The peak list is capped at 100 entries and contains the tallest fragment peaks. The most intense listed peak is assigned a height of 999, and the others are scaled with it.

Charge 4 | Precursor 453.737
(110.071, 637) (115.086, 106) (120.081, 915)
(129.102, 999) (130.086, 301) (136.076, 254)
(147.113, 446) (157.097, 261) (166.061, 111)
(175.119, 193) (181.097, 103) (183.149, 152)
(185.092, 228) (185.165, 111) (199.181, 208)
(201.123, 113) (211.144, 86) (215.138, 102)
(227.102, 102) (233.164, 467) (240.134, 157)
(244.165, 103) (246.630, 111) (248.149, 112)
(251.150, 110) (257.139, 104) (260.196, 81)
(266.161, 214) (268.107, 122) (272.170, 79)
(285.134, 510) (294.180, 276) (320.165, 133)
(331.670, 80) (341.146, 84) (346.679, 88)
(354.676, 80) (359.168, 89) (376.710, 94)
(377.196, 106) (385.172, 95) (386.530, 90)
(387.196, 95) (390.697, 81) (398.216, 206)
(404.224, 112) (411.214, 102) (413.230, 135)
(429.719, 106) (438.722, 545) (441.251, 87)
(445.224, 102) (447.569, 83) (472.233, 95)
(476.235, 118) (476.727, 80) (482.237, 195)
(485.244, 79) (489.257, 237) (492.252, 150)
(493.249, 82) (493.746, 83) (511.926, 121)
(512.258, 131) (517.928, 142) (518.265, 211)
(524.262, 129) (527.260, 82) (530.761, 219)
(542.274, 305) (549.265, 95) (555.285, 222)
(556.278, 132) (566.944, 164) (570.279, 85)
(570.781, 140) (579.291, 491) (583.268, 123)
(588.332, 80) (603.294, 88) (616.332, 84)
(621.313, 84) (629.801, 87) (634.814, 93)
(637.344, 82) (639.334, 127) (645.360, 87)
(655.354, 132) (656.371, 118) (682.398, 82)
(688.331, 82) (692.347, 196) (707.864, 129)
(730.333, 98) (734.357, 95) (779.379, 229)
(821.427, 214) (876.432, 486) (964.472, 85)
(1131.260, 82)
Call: IFHKEPPSPSHNFFK
Chance of being right: 99%
Molecular formula: C87H122N22O21 | Calculated mass: 1810.9155 Da | Explained intensity: 62% | Bonds covered: 13 of 14 | Precursor neutral mass: 1810.919 Da
Assignments: 129.102 y1-18, 120.081 imm. F, 110.071 imm. H, 438.722 y7(2+), 285.134 internal FH, 579.291 y10(2+), 876.432 y7, 233.164 a2, 147.113 y1, 542.274 internal FHKE, 130.086 y1-17, 294.180 y2, 157.097 internal PS-28, 779.379 y6, 185.092 internal PS, 555.285 y4, 530.761 y9(2+), 266.161 internal HK, 518.265 y13(3+) 13C, 398.216 b3, 692.347 y5, 482.237 y8(2+), 566.944 y14(3+), 492.252 internal HKEP, 517.928 y13(3+), 570.781 y10-17(2+), 413.230 internal FHK, 655.354 b5, 707.864 y12(2+), 429.719 y7-18(2+), 257.139 internal FH-28, 227.102 internal EP, 730.333 internal PSHNFF, 472.233 y12(3+), 376.710 b6(2+), 634.814 y11-18(2+), 386.530 y10(3+), 346.679 y5(2+), 441.251 y3, 570.279 y10-18(2+), 637.344 b5-18

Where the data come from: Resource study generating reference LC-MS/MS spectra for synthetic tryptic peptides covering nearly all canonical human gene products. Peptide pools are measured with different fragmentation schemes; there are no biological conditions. Sample conditions: run type: standard. Spectra were acquired by HCD fragmentation. The sample consists of synthetic peptides.